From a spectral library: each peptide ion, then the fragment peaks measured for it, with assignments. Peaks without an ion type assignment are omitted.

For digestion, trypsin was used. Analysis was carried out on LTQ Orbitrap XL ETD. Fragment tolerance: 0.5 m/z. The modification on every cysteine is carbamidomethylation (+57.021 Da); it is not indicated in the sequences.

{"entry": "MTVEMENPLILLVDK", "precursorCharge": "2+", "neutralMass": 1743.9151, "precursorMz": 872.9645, "peak_list": [[262.24, 14.8, "y2"], [361.22, 13.9, "y3"], [474.39, 40.4, "y4"], [587.45, 55.0, "y5"], [588.50, 25.2, "y5 M+1"], [592.47, 24.2, "b5"], [700.55, 37.7, "y6"], [703.26, 30.7, "b6-H2O"], [757.07, 40.2, "y13++"], [910.74, 100.0, "y8"], [911.73, 33.7, "y8 M+1"], [1024.78, 69.7, "y9"], [1025.76, 45.5, "y9 M+1"], [1140.67, 17.6, "b10-H2O"], [1153.77, 77.4, "y10"], [1154.91, 44.9, "y10 M+1"], [1158.63, 36.6, "b10"], [1271.64, 21.7, "b11"], [1272.76, 15.6, "b11 M+1"], [1284.77, 71.8, "y11"], [1285.79, 28.3, "y11 M+1"]]}
Posterior probability: 0.99